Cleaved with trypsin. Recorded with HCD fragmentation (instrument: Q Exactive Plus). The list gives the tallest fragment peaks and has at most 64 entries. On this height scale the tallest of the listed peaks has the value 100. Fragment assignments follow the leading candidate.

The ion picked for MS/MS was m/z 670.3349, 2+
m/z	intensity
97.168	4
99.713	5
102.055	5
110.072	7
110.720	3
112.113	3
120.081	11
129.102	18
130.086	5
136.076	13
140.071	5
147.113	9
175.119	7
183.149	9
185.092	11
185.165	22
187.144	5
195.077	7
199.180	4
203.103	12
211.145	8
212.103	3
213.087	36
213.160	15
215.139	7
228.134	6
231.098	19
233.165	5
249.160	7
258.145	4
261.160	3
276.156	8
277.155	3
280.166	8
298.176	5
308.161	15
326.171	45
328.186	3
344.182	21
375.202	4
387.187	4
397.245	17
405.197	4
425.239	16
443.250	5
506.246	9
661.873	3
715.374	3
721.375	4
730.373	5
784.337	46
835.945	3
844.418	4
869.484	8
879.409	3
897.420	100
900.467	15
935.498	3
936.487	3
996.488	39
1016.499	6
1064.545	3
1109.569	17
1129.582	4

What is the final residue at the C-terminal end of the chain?
Lysine, i.e. K.

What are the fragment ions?
a(1) = 102.06; y(1)-H2O = 129.10; y(1)-NH3 = 130.09; imm. Y = 136.08; y(1) = 147.11; internal-LV-CO = 185.17; internal-TL-CO = 187.14; a(2) = 203.10; b(2)-H2O = 213.09; internal-LV = 213.16; internal-TL = 215.14; b(2) = 231.10; y(2)-H2O = 258.15; y(2) = 276.16; b(3)-H2O = 326.17; internal-VLD = 328.19; b(3) = 344.18; y(3)-H2O = 387.19; y(3) = 405.20; b(4)-H2O = 425.24; b(4) = 443.25; y(4) = 506.25; y(6) = 784.34; y(7)-H2O = 879.41; y(7) = 897.42; y(8) = 996.49; y(9) = 1109.57

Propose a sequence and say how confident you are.
  ETLVLDYTEEK (firm)